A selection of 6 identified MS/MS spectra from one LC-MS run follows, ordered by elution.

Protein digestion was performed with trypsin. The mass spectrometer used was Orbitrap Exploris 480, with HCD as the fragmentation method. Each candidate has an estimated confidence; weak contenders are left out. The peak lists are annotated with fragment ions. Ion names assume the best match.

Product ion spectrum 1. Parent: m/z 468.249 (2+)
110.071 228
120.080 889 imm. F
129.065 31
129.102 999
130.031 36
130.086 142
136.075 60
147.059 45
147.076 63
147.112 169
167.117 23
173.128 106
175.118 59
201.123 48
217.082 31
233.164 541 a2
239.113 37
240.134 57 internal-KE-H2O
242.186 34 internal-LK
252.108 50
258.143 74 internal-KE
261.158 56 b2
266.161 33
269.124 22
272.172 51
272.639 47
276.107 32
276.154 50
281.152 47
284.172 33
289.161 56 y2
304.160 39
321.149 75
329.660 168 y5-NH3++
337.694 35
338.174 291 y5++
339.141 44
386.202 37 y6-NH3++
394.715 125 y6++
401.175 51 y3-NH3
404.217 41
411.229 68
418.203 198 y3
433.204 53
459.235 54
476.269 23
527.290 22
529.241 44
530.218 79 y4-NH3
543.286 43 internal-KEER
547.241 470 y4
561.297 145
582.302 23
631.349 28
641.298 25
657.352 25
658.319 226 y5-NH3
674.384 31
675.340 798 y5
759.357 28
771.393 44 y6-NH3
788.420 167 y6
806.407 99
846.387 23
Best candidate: FLKEERN
How sure: 0.85
Close rivals: none in contention
Molecular formula: C41H66N12O13
Intensity explained: 57%
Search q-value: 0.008

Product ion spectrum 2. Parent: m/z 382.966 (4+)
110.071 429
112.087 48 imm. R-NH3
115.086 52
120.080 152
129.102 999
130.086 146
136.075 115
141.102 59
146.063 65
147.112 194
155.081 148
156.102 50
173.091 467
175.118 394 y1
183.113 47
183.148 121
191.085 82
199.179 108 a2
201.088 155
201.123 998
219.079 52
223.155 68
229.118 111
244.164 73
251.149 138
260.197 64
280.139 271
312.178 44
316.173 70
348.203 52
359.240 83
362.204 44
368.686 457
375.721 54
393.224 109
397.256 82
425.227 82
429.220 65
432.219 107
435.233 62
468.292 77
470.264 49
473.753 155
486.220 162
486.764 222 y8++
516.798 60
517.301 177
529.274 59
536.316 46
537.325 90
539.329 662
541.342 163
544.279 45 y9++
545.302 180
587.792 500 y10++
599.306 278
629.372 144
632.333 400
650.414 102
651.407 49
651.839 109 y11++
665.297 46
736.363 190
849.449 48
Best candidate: ILKSDAENERVVR
How sure: 0.85
Close rivals: none in contention
Molecular formula: C64H113N21O22
Intensity explained: 13%
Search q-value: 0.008

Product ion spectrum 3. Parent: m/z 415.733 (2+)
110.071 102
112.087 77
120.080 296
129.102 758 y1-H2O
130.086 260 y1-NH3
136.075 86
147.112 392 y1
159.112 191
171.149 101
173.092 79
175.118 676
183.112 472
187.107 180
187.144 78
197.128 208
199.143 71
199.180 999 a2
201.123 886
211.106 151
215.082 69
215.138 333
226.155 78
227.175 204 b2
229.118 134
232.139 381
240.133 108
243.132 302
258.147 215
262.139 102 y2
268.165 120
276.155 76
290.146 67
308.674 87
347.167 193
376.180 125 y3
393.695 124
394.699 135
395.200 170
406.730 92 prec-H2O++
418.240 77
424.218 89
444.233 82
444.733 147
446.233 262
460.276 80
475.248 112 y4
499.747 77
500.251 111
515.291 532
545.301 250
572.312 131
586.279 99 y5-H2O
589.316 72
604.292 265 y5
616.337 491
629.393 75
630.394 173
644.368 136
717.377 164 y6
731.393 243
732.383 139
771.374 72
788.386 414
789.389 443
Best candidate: LLEVNDK
How sure: 0.90
Close rivals: none in contention
Molecular formula: C36H63N9O13
Intensity explained: 26%
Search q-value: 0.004

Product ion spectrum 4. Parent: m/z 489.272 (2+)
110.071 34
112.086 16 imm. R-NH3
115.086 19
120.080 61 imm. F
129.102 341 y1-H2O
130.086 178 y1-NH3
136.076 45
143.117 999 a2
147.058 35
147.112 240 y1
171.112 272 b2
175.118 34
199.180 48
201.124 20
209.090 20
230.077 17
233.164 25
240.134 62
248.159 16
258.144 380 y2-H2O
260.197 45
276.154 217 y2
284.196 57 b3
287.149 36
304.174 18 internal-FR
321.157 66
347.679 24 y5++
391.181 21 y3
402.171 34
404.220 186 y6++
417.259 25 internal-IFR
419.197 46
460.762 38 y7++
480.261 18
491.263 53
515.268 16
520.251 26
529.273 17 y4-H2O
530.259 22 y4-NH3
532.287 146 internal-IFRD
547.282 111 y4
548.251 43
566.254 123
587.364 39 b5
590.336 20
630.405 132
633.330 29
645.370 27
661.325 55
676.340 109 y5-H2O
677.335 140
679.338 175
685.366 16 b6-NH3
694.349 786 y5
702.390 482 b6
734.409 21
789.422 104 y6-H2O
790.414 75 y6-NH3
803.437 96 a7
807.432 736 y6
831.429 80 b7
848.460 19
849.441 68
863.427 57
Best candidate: GLIFRDEK
How sure: 0.95
Close rivals: none in contention
Molecular formula: C44H72N12O13
Intensity explained: 78%
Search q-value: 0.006

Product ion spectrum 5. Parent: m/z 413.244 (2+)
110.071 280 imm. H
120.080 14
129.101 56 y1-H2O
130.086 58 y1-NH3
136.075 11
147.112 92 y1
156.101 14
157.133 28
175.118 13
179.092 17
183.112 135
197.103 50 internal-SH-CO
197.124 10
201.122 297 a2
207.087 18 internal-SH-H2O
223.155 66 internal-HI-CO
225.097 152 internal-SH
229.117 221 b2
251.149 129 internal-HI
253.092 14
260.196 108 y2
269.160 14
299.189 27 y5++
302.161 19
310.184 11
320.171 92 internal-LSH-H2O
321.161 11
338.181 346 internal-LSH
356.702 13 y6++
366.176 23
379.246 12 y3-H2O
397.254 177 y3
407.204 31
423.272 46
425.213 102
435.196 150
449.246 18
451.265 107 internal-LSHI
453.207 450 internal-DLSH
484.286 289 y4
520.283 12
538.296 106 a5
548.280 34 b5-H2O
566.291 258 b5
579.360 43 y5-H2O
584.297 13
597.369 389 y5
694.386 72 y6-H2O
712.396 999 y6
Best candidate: IDLSHIK
How sure: 0.95
Close rivals: none in contention
Molecular formula: C37H64N10O11
Intensity explained: 87%
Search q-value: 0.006

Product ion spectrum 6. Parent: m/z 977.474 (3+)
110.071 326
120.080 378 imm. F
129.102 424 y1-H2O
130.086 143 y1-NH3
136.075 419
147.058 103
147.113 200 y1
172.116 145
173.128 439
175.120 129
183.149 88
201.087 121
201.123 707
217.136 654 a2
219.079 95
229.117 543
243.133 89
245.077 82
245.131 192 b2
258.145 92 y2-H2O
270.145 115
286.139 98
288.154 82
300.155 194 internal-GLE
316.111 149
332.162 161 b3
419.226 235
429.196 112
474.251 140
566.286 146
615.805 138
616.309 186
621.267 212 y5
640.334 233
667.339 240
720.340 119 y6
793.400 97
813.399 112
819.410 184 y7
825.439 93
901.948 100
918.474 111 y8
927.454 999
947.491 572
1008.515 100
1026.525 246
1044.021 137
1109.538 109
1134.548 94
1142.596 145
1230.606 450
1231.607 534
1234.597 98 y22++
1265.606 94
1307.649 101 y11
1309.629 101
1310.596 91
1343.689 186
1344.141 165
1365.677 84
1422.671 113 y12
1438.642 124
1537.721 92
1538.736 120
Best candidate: MISMSSGLETTEKIDQNFVVVSEEEK
How sure: 0.90
Close rivals: none in contention
Molecular formula: C124H204N30O47S2
Intensity explained: 25%
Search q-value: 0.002